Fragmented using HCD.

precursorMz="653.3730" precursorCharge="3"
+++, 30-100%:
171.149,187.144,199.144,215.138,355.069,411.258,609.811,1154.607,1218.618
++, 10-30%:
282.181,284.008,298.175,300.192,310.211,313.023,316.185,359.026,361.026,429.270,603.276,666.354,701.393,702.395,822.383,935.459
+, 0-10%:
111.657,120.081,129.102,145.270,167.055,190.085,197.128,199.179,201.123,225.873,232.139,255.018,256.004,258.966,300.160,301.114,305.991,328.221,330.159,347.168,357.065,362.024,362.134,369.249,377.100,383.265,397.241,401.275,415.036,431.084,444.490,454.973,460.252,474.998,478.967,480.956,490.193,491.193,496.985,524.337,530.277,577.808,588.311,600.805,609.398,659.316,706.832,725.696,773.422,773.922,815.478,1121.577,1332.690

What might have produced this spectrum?
VVTLTIIPSVIYEHM[+15.9949]VK [99%]

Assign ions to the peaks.
* 129.10 = y1-18
* 171.15 = a2
* 199.14 = b2
* 282.18 = b3-18
* 298.18 = int(IPS)
* 300.19 = b3
* 310.21 = int(LTI-18)
* 316.19 = int(TLT)
* 328.22 = int(LTI)
* 330.16 = y5^2
* 411.26 = int(IIPS)
* 429.27 = int(TLTI)
* 530.28 = y4
* 600.81 = y10-18^2
* 609.40 = b6-18
* 609.81 = y10^2
* 659.32 = y5
* 666.35 = y11^2
* 773.42 = y13^2
* 773.92 = y13^2 iso1
* 822.38 = y6
* 935.46 = y7
* 1121.58 = y9
* 1218.62 = y10

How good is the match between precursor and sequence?
Referenced to the computed m/z of 653.3726, the error is +0.7 ppm.

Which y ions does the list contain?
y4, y5, y6, y7, y9, y10, y11 and y13.

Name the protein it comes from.
Syntenin-2 (SDCBP2, Q9H190), residues 258 to 274.